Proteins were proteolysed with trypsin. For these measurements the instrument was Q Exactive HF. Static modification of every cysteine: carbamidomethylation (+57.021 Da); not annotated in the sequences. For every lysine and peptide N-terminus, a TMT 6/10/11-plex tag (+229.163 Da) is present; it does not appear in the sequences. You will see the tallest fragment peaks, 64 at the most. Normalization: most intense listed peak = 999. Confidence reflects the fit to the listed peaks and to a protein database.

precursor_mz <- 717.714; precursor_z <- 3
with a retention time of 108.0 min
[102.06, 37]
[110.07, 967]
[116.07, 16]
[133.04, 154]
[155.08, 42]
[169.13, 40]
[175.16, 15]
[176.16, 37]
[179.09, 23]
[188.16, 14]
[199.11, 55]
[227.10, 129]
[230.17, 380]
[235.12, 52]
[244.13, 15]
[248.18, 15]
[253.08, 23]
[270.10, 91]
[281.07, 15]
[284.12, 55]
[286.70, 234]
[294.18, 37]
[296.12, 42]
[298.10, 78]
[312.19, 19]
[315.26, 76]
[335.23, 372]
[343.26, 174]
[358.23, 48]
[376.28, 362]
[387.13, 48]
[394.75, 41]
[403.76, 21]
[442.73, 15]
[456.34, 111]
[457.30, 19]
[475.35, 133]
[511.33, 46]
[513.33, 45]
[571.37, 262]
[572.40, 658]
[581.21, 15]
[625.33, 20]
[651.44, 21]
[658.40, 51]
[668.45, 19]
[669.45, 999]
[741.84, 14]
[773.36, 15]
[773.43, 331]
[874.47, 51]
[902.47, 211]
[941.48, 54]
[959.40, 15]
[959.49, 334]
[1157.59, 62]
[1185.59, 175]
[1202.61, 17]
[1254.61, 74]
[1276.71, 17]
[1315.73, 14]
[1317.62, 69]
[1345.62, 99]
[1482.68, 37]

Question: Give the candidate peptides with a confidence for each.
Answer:
* IIDSDEGPECHPPVK: 99%

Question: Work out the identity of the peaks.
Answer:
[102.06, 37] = imm(E)
[110.07, 967] = imm(H)
[116.07, 16] = ?
[133.04, 154] = imm(C(cam))
[155.08, 42] = int(GP)
[169.13, 40] = ?
[175.16, 15] = ?
[176.16, 37] = ?
[179.09, 23] = ?
[188.16, 14] = ?
[199.11, 55] = int(PE-CO)
[227.10, 129] = int(PE)
[230.17, 380] = cleaved tag
[235.12, 52] = int(HP)
[244.13, 15] = ?
[248.18, 15] = ?
[253.08, 23] = ?
[270.10, 91] = int(CH-CO)
[281.07, 15] = ?
[284.12, 55] = int(EGP)
[286.70, 234] = y3++
[294.18, 37] = int(PPV)
[296.12, 42] = ?
[298.10, 78] = int(CH)
[312.19, 19] = ?
[315.26, 76] = a1+
[335.23, 372] = y4++
[343.26, 174] = b1+
[358.23, 48] = ?
[376.28, 362] = y1+
[387.13, 48] = int(PEC)
[394.75, 41] = ?
[403.76, 21] = y5++
[442.73, 15] = ?
[456.34, 111] = b2+
[457.30, 19] = ?
[475.35, 133] = y2+
[511.33, 46] = ?
[513.33, 45] = ?
[571.37, 262] = b3+
[572.40, 658] = y3+
[581.21, 15] = ?
[625.33, 20] = y9++
[651.44, 21] = y4-H2O+
[658.40, 51] = b4+
[668.45, 19] = ?
[669.45, 999] = y4+
[741.84, 14] = b11++
[773.36, 15] = ?
[773.43, 331] = b5+
[874.47, 51] = a6+
[902.47, 211] = b6+
[941.48, 54] = b7-H2O+
[959.40, 15] = ?
[959.49, 334] = b7+
[1157.59, 62] = a9+
[1185.59, 175] = b9+
[1202.61, 17] = ?
[1254.61, 74] = ?
[1276.71, 17] = ?
[1315.73, 14] = ?
[1317.62, 69] = a10+
[1345.62, 99] = b10+
[1482.68, 37] = b11+

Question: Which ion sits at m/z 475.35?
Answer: m/z 475.35 is due to y2+, that is, the last 2 residues (VK), charge 1+.